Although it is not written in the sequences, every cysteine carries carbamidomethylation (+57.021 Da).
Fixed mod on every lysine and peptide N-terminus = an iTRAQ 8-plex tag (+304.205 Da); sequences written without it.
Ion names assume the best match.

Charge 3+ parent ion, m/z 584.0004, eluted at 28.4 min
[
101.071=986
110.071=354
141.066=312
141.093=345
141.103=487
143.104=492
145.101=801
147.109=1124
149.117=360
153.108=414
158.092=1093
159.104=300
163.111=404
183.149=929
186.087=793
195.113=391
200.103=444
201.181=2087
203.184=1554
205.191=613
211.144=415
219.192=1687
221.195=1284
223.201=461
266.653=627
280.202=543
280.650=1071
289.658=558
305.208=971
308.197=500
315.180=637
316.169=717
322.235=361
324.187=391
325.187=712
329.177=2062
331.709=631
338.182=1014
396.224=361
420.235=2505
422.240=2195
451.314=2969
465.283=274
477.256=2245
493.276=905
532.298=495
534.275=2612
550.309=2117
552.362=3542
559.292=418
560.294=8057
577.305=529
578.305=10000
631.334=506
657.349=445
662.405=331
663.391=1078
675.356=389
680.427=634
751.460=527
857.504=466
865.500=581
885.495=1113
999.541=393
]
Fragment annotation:
| m/z | ion |
|---|---|
| 451.314 | y1 +K |
| 552.362 | y2 +T |
| 680.427 | y3 +Q |
| 751.460 | y4 +A |
| 865.500 | y5 +N |
| 420.235 | b1 +D |
| 477.256 | b2 +G |
| 578.305 | b3 +T |
| 675.356 | b4 +P |
| 885.495 | b6 +PI |
| 999.541 | b7 +N |
| 662.405 | y3-H2O |
| 663.391 | y3-NH3 |
| 331.709 | y3-H2O++ |
| 560.294 | b3-H2O |
| 657.349 | b4-H2O |
| 550.309 | a3 |
| 158.092 | NA-CO internal |
| 183.149 | PI-CO internal |
| 186.087 | NA internal |
| 195.113 | PP internal |
| 200.103 | AQ internal |
| 211.144 | PI internal |
| 308.197 | PPI internal |
| 325.187 | PIN internal |
| 396.224 | PINA internal |
| 422.240 | PPIN internal |
| 493.276 | PPINA internal |
| 101.071 | immonium Q |
| 305.208 | intact tag |
Suggested sequence: DGTPPINAQTK, 99%
Theoretical neutral mass: 1748.9882 Da
Precursor mass error: -5.1 ppm
Intensity explained: 65%
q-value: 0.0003
Protein match: Transforming growth factor-beta-induced protein ig-h3 (TGFBI, A0A452DR78)
Location: 422-432
Observed mass: 1748.979 Da
Order not fixed by the main ion series: P5-I6

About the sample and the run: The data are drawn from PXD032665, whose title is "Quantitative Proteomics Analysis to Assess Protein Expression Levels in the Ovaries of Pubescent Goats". Organism: Capra hircus. Sample details: strain: Anhui white goat; material: ovary; itraq mix: prepubertal and pubertal ovaries. enzyme=trypsin. Measured on Q Exactive HF.